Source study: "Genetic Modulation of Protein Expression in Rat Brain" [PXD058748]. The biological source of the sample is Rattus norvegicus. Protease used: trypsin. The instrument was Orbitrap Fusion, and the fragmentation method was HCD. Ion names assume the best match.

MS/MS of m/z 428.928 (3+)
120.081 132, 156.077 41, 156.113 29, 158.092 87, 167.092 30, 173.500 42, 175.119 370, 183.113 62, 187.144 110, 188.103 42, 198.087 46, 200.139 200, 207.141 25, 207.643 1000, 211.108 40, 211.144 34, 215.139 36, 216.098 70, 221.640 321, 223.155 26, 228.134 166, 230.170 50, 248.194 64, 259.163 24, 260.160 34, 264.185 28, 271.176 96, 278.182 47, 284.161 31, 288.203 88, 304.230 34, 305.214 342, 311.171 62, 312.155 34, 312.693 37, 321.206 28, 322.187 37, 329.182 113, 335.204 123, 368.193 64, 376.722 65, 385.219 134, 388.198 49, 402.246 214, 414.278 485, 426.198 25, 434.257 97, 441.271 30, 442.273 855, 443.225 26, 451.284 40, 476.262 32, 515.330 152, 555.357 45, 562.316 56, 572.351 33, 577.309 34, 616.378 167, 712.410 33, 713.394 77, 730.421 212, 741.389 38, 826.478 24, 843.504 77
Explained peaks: y1 = 175.119, y2 = 288.203, y3 = 402.246, y4 = 515.330, y5 = 616.378, y6 = 730.421, y7 = 843.504, b1 = 442.273, b1++ = 221.640, b2 = 555.357, b2++ = 278.182, b3++ = 335.204, y1-NH3 = 158.092, y2-NH3 = 271.176, y3-NH3 = 385.219, y6-H2O = 712.410, y6-NH3 = 713.394, y7-NH3 = 826.478, b4-H2O++ = 376.722, a1 = 414.278, int(TI-CO) = 187.144, int(NT-CO) = 188.103, int(NT-H2O) = 198.087, int(LN-CO) = 200.139, int(TI) = 215.139, int(NT) = 216.098, int(LN) = 228.134, int(LNT-H2O) = 311.171, int(LNT) = 329.182, int(NTIN) = 443.225, intact tag = 305.214
Shortlist:
1) (tmtpro)-HLNTINIR [0.99]
Modified residues: a TMTpro tag on the N-terminus; Calculated monoisotopic mass: 1283.7635 Da; Explained intensity: 67%; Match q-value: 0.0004; From protein: WASH complex subunit 4 (Washc4, A0ABK0LHS6); Observed mass: 1283.762 Da; Residues whose order the peaks leave open: none